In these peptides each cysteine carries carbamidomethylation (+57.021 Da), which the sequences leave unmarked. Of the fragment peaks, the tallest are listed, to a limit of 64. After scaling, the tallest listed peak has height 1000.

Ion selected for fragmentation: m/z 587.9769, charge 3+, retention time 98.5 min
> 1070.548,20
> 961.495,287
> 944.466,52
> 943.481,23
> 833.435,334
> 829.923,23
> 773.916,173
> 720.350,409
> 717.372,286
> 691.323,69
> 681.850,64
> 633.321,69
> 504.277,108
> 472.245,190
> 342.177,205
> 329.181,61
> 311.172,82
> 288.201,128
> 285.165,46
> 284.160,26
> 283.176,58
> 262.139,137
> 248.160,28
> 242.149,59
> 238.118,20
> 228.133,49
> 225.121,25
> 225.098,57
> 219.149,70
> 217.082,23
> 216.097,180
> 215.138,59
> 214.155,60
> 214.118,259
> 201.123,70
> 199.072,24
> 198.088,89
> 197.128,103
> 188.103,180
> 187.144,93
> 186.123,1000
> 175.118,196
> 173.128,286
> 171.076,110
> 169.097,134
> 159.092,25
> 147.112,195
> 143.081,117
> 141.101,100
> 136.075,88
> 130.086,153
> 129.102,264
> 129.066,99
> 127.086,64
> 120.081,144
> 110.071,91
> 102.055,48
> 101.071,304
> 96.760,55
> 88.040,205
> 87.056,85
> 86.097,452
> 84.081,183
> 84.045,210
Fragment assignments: 84.045 imm E-H2O, 84.081 imm K-NH3, 86.097 imm L/I, 87.056 a1, 88.040 imm D, 102.055 imm E, 129.102 y1-H2O, 130.086 y1-NH3, 136.075 imm Y, 147.112 y1, 188.103 a2, 198.088 b2-H2O, 199.072 b2-NH3, 216.097 b2, 242.149 IAG internal, 262.139 y2, 285.165 AGR internal, 311.172 b3-H2O, 329.181 b3, 681.850 y12^2, 691.323 y6, 717.372 y13^2, 773.916 y14^2
Likeliest peptide: NTIAGRPVYVSENVDK
ID confidence: 0.90
PTMs: none
Chemical formula: C76H124N22O26
Mass error: +1.8 ppm
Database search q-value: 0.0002
Protein: RRM domain-containing protein (TRIADDRAFT_62320, B3SDG4)
Residues the ladder does not order: N1-T2, G5-V10, S11-V14
Probably co-isolated: NVQLSESEIR/2 at m/z 587.81, with 175.118 y1, 214.118 b2, 288.201 y2, 342.177 b3, 504.277 y4, 633.321 y5, 720.350 y6, 833.435 y7, 961.495 y8

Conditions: The specimen is from Trichoplax sp. H2. FASP digestion of pooled Trichoplax (10 or 30 animals), 0.8-3 ug peptide, nanoLC 75 cm C18 column with 460 min gradient, Q Exactive Plus. Sample conditions: material: whole animals. For digestion, trypsin was used. Peptides were fragmented with HCD.